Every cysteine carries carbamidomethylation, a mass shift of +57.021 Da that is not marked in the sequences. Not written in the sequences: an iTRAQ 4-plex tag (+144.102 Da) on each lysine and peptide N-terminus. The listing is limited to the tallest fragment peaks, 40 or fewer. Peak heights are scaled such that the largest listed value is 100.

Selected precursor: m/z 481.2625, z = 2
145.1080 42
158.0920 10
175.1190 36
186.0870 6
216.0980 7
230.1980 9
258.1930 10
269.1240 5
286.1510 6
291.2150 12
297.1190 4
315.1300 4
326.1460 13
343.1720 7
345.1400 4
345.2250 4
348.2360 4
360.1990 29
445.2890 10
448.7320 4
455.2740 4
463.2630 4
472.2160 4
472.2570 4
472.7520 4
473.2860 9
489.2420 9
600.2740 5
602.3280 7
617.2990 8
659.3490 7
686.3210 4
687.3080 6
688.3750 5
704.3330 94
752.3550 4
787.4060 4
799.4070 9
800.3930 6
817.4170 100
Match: ISQEGQR (prob. 0.99)
Precursor mass error: -0.6 ppm
Matched intensity: 68%
Bond coverage: 6 of 6
Protein match: Trifunctional enzyme subunit alpha, mitochondrial (Hadha, Q8BMS1)
Location: 119-125
Interpreted peaks: 175.1190 = y1 +R | 360.1990 = y3 +GQ | 489.2420 = y4 +E | 617.2990 = y5 +Q | 704.3330 = y6 +S | 258.1930 = b1 +I | 345.2250 = b2 +S | 473.2860 = b3 +Q | 602.3280 = b4 +E | 659.3490 = b5 +G | 787.4060 = b6 +Q | 158.0920 = y1-NH3 | 286.1510 = y2-NH3 | 343.1720 = y3-NH3 | 472.2160 = y4-NH3 | 600.2740 = y5-NH3 | 686.3210 = y6-H2O | 687.3080 = y6-NH3 | 455.2740 = b3-H2O | 230.1980 = a1 | 445.2890 = a3 | 472.2570 = precursor-H2O++ | 472.7520 = precursor-NH3++ | 186.0870 = int(GQ) | 216.0980 = int(SQ) | 297.1190 = int(QEG-H2O) | 315.1300 = int(QEG) | 345.1400 = int(SQE) | 145.1080 = whole tag

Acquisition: The sample material stems from Mus musculus. Sample details: material: sperm; itraq mix: Cmtm4 knockout and wild type. Proteins were digested with trypsin. The instrument used was Q Exactive.